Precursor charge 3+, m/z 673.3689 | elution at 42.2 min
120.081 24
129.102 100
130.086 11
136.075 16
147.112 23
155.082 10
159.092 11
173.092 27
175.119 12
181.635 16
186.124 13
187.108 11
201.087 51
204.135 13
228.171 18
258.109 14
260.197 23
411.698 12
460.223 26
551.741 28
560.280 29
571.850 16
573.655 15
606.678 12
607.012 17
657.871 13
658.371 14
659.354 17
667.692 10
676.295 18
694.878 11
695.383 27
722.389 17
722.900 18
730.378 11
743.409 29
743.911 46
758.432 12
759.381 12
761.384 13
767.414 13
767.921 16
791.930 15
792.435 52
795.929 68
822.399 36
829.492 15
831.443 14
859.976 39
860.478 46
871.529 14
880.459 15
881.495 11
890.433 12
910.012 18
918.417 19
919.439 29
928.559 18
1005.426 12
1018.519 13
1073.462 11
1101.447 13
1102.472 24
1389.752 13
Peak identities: y1 147.112 | y2 260.197 | y6 829.492 | y7 928.559 | y9^2 571.850 | y11^2 657.871 | y12^2 722.389 | y13^2 795.929 | y14^2 859.976 | y14^3 573.655 | y15^3 606.678 | b2 201.087 | b7 761.384 | b13^2 730.378 | y1-H2O 129.102 | y1-NH3 130.086 | a2 173.092 | parent-NH3^3 667.692 | Imm-F 120.081 | y15^3 13C 607.012 | y11^2 13C 658.371 | y14^2 13C 860.478
Peptide call: AEVKFEGDTLVNRIE[+57.0215]LK 70%
Measured neutral mass: 2017.085 Da

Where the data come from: The origin of the sample is Mus musculus. Sample details: material: keratinocytes; genotype: Cre-inducible TurboID-MAP3K1 transgenic. The digestion used trypsin. MS2 spectra: HCD, acquired on Orbitrap Eclipse.